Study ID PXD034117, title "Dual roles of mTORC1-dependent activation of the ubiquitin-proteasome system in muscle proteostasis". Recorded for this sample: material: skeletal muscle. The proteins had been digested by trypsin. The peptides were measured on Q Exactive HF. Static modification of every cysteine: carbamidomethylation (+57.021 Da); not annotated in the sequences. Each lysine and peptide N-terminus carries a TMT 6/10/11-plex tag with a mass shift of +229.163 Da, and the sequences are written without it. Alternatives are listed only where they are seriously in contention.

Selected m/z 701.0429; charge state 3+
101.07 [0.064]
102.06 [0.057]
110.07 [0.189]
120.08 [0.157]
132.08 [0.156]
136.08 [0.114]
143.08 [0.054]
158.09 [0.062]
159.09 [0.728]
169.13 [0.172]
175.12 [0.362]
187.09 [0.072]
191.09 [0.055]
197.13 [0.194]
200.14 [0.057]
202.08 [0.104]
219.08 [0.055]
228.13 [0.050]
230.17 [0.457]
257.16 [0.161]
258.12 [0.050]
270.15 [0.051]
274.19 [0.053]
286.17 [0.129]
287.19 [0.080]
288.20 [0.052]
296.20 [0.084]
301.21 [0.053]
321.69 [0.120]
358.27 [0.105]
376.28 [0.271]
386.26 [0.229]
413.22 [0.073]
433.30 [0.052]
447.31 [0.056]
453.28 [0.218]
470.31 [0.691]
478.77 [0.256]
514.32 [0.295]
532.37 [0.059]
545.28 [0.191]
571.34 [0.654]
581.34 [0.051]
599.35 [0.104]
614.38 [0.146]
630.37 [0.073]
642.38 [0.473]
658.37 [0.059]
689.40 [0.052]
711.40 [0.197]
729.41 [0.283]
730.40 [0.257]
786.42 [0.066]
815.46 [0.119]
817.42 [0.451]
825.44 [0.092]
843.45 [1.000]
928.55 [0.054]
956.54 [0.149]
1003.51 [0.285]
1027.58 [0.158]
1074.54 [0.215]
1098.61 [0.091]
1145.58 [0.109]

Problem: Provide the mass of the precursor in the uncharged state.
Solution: 2100.107 Da, the result of (m/z minus 1.00728) times 3.

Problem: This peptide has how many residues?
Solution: Residue count: 18.

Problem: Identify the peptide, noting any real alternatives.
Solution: GVQGASNLAAWSMEPVVR
Estimated confidence: very strong

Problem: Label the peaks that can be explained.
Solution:
101.07  imm Q
102.06  imm E
143.08  internal AA
158.09  y1-NH3
159.09  imm W
169.13  internal PV-CO
175.12  y1
191.09  internal SM-CO
197.13  internal PV
200.14  internal VQ-CO
202.08  internal SN
219.08  internal SM
228.13  internal VQ
230.17  tag ion
257.16  y2-NH3
258.12  internal AW
274.19  y2
287.19  b1
296.20  internal PVV
358.27  a2
386.26  b2
453.28  y4-NH3
470.31  y4
514.32  b3
571.34  b4
581.34  y5-H2O
599.35  y5
614.38  a5
642.38  b5
711.40  b6-H2O
729.41  b6
730.40  y6
815.46  a7
817.42  y7
825.44  b7-H2O
843.45  b7
928.55  a8
956.54  b8
1003.51  y8
1027.58  b9
1074.54  y9
1098.61  b10
1145.58  y10

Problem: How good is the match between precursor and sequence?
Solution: The calculated m/z equals 701.0402; accordingly, the error equals +3.8 ppm.